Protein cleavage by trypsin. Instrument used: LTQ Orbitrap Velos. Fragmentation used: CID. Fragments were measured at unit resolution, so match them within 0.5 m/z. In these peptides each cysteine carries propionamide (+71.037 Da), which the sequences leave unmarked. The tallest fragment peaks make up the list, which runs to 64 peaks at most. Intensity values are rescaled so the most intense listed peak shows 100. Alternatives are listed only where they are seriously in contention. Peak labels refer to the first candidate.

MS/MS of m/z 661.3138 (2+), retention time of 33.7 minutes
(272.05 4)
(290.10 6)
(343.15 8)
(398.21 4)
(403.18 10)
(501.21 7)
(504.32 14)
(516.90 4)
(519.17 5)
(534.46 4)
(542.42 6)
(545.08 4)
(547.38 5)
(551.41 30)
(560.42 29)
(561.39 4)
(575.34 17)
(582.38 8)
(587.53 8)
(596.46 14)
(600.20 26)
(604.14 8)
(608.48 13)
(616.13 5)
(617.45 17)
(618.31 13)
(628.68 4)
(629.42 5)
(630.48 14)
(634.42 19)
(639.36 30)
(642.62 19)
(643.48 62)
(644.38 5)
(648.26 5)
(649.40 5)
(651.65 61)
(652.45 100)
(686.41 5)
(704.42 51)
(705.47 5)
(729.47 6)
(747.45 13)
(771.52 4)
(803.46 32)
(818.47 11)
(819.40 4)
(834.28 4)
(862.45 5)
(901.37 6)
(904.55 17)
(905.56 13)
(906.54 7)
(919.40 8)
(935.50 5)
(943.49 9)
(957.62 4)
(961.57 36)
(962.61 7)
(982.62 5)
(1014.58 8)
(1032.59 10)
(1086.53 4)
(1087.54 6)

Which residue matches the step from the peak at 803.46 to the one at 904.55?
For a gap of 101.09, the match is threonine (T), with residue mass 101.05.

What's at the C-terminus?
Arginine, R.

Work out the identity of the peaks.
m/z 403.18: y3 +IDR
m/z 504.32: y4 +T
m/z 575.34: y5 +A
m/z 704.42: y6 +E
m/z 803.46: y7 +V
m/z 904.55: y8 +T
m/z 961.57: y9 +G
m/z 560.42: y11^2+ +SA
m/z 519.17: b6
m/z 747.45: b8 +VE
m/z 818.47: b9 +A
m/z 919.40: b10 +T
m/z 686.41: y6-H2O
m/z 943.49: y9-H2O
m/z 551.41: y11-H2O^2+
m/z 343.15: b4-H2O
m/z 501.21: b6-H2O
m/z 729.47: b8-H2O
m/z 901.37: b10-H2O
m/z 1014.58: y10-H2O or b11-H2O
m/z 1032.59: y10 or b11
m/z 652.45: p-H2O^2+
m/z 705.47: y6 iso1
m/z 819.40: b9 iso1
m/z 962.61: y9 iso1

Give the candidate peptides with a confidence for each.
DSSAGTVEATIDR
Est. probability: 99%
Runners-up: none found

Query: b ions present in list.
b6, b8, b9 and b10.